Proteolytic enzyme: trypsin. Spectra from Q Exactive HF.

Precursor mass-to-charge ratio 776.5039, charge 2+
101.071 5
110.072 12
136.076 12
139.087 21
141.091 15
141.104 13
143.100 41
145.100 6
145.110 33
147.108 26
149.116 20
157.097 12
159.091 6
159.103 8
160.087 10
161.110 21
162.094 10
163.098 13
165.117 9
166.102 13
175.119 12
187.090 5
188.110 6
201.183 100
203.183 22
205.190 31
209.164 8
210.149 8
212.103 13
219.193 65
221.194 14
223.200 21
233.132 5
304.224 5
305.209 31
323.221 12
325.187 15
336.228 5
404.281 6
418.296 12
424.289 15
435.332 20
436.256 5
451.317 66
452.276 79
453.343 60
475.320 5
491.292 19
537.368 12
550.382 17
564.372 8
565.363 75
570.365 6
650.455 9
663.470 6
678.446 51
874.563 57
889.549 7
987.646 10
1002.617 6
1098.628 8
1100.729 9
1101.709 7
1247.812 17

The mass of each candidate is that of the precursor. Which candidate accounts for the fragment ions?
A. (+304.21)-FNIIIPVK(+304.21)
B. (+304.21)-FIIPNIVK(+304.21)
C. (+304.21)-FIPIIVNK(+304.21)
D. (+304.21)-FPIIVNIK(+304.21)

Which one? B, (+304.21)-FIIPNIVK(+304.21). b and y ions that find a matching peak: 6 for A, 12 for B, 6 for C and 6 for D.

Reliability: secure, 99%
Matched peaks:
451.317 y1
550.382 y2
663.470 y3
874.563 y5
987.646 y6
1100.729 y7
452.276 b1
565.363 b2
678.446 b3
889.549 b5
1002.617 b6
1101.709 b7
424.289 a1
537.368 a2
650.455 a3
325.187 int. IPN
305.209 whole tag